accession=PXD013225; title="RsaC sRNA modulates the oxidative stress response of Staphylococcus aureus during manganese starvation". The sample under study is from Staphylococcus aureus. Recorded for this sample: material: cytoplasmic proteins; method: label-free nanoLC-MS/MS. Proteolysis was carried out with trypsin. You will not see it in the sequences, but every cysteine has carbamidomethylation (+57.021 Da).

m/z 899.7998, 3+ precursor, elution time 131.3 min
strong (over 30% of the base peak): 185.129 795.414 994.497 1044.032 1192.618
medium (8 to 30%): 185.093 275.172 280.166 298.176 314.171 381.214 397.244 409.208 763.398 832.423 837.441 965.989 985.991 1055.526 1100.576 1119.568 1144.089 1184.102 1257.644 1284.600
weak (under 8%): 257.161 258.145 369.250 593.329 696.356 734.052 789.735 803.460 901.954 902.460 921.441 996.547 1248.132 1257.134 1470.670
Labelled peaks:
275.172: y2+ +QK
803.460: y7+
837.441: y14++
901.954: y15++ +E
965.989: y16++ +Q
994.497: y17++ +G
1044.032: y18++ +V
1100.576: y19++ +I
1144.089: y20++ +S
1192.618: y21++ +P
795.414: y21+++
1257.134: y22++ +E
185.129: b2+ +AL
314.171: b3+ +E
257.161: y2-H2O+
258.145: y2-NH3+
985.991: y17-NH3++
1184.102: y21-NH3++
1248.132: y22-H2O++
593.329: b6-H2O+
185.093: int(PS)
280.166: int(PSI-H2O)
298.176: int(PSI)
397.244: int(PSIV)
902.460: y15++ 13C
1257.644: y22++ 13C
Proposed sequence: ALEPSIVGQEHYEVARDVQSTLQK
Probability correct: 90%
PTMs: none; Error: +0.2 ppm; Bonds covered: 11 of 23; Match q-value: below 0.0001; Measured neutral mass: 2696.378 Da; Residues the ladder does not order: A1-L2, H11-D17, V18-L22, Q23-K24